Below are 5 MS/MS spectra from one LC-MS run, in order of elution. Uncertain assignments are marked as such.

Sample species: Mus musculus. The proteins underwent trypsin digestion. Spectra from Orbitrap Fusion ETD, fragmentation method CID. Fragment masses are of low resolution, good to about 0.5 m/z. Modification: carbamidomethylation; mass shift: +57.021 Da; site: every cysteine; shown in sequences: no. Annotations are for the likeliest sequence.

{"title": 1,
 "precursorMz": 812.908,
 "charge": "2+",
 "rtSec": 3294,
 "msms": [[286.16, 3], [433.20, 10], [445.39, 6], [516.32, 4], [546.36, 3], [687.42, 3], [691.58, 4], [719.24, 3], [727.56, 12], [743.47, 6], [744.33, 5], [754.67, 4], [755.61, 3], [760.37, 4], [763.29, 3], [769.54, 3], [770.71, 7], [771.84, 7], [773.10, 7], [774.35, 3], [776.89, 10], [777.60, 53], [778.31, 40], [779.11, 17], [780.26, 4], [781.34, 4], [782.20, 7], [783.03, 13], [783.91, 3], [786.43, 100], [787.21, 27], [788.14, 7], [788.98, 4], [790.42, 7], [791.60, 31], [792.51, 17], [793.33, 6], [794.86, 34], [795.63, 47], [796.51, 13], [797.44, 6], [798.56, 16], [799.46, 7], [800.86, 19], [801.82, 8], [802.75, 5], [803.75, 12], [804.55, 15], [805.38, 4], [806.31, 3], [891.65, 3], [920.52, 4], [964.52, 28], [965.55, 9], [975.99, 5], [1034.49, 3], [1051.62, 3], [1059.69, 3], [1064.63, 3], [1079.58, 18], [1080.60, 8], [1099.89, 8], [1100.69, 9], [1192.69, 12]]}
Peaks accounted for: 964.52 y8+; 1079.58 y9+; 1192.69 y10+; 727.56 y12++; 286.16 b2+; 433.20 b3+; 546.36 b4+; 803.75 p-H2O++; 965.55 y8+ M+1; 1080.60 y9+ M+1
Top hit: (+43.01)-QNFIDPLQNLHDK
Confidence in the match: 40%
Neutral mass: 1623.801 Da

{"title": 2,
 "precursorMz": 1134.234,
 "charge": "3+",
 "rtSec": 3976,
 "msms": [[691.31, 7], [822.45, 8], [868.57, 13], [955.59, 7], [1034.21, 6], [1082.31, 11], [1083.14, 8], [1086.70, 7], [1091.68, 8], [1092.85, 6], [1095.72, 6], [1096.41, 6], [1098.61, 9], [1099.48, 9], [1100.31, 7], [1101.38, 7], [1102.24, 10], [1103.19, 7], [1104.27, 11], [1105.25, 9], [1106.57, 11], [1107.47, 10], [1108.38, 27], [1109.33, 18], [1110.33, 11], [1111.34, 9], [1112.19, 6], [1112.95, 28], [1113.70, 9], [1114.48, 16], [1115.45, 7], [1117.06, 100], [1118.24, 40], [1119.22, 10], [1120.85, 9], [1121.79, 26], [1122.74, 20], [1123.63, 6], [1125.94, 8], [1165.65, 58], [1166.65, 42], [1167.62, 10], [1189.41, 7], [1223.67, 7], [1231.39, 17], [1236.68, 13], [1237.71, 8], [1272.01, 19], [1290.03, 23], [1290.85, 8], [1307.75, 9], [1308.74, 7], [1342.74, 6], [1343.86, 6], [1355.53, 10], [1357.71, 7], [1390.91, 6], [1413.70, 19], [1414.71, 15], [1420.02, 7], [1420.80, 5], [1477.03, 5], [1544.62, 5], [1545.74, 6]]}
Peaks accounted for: 868.57 y8+; 955.59 y9+; 1165.65 y11+; 1307.75 y13+; 1290.03 y24++; 1355.53 y25++; 1420.02 y26++; 1095.72 y29+++; 691.31 b5+; 822.45 b6+; 1117.06 y21-H2O++; 1236.68 y12+ or b10+; 1308.74 y13+ M+1
Top hit: DWFIEMPTESKKDEWGLAAPISPGPLTPMR selected as M+1
Confidence in the match: 90%
Protein's organism: Mus musculus
Neutral mass: 3399.680 Da (M+1 peak)

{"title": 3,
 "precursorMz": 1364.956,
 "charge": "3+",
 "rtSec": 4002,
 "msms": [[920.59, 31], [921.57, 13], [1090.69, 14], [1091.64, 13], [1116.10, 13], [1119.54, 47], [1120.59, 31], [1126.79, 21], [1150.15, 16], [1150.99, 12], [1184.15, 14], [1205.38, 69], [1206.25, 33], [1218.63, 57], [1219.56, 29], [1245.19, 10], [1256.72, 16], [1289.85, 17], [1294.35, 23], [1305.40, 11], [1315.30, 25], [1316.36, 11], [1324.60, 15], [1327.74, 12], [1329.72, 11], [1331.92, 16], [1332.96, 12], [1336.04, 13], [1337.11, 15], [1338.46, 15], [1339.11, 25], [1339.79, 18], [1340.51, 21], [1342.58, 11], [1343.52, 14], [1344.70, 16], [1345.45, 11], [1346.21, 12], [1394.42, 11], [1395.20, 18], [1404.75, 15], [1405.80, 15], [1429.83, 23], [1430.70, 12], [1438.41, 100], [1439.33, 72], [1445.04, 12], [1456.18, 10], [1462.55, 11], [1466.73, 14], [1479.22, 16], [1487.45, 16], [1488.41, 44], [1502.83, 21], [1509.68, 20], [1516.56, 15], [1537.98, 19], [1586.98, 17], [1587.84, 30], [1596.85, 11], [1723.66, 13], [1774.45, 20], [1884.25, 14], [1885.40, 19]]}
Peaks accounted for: 920.59 y8+; 1090.69 y10+; 1289.85 y13+; 1404.75 y14+; 1126.79 y22++; 1723.66 y32++; 1884.25 y35++; 1331.92 y37+++; 1119.54 b10+; 1466.73 b27++; 1218.63 y12+ or b11+; 1438.41 y27++ or b26++; 921.57 y8+ M+1; 1120.59 b10+ M+1; 1405.80 y14+ M+1
Top hit: (+43.01)-GILGYTEDQVVSCDFNSNSHSSTFDAGAGIALNDNFVK
Confidence in the match: 35%
Neutral mass: 4091.846 Da

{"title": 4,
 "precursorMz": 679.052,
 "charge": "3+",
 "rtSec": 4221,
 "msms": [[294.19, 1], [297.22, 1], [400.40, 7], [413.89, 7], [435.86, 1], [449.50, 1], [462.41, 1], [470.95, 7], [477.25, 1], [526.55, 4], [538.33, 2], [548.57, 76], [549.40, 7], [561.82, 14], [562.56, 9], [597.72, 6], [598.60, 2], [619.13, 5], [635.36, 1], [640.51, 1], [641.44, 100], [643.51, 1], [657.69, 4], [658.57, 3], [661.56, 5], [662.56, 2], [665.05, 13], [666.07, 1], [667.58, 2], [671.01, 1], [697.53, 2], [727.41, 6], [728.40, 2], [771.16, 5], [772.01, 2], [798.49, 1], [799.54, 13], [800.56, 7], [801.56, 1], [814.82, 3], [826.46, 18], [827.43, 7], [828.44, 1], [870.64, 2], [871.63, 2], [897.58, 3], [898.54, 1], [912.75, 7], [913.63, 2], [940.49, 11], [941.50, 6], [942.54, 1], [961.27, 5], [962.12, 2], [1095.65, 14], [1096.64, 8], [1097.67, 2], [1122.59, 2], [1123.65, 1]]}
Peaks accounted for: 799.54 y7+; 400.40 y7++; 870.64 y8+; 1095.65 y10+; 548.57 y10++; 771.16 y14++; 912.75 y17++; 961.27 y18++; 940.49 b9+; 470.95 b9++; 667.58 b13++; 800.56 y7+ M+1; 941.50 b9+ M+1; 1096.64 y10+ M+1
Top hit: (+43.01)-APPSVFAQVPQAPPVLVFK
Confidence in the match: 85%
Protein's organism: Mus musculus
Neutral mass: 2034.134 Da

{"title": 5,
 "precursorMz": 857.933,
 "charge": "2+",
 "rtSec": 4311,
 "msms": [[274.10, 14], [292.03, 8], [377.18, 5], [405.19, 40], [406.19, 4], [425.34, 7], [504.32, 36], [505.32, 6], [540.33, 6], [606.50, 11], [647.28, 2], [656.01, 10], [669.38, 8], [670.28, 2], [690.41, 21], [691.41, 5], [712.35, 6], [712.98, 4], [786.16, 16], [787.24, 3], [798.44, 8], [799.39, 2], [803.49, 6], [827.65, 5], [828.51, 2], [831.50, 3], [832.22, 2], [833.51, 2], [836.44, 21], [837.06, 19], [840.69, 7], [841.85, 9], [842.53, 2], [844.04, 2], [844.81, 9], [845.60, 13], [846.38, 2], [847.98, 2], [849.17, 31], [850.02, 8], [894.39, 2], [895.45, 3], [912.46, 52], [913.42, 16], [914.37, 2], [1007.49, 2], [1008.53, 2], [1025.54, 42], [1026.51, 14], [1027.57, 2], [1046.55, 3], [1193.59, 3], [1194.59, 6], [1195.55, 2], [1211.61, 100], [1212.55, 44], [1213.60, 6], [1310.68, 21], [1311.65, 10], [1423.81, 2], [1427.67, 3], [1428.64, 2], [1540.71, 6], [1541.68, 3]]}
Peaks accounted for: 425.34 y3+; 540.33 y4+; 669.38 y5+; 798.44 y6+; 912.46 y7+; 1025.54 y8+; 1211.61 y9+; 606.50 y9++; 1310.68 y10+; 656.01 y10++; 1423.81 y11+; 712.35 y11++; 786.16 y12++; 292.03 b2+; 405.19 b3+; 504.32 b4+; 690.41 b5+; 803.49 b6+; 1046.55 b8+; 1427.67 b11+; 1540.71 b12+; 894.39 y7-H2O+; 895.45 y7-NH3+; 1007.49 y8-H2O+; 1008.53 y8-NH3+; 1193.59 y9-H2O+; 1194.59 y9-NH3+; 274.10 b2-H2O+; 377.18 a3+; 849.17 p-H2O++; 406.19 b3+ M+1; 505.32 b4+ M+1; 670.28 y5+ M+1; 691.41 b5+ M+1; 799.39 y6+ M+1; 913.42 y7+ M+1; 1026.51 y8+ M+1; 1195.55 y9-NH3+ M+1; 1212.55 y9+ M+1; 1311.65 y10+ M+1; 1428.64 b11+ M+1; 1541.68 b12+ M+1
Top hit: (+43.01)-TFLVWINEEDHLR
Confidence in the match: 90%
Protein's organism: Mus musculus
Neutral mass: 1713.851 Da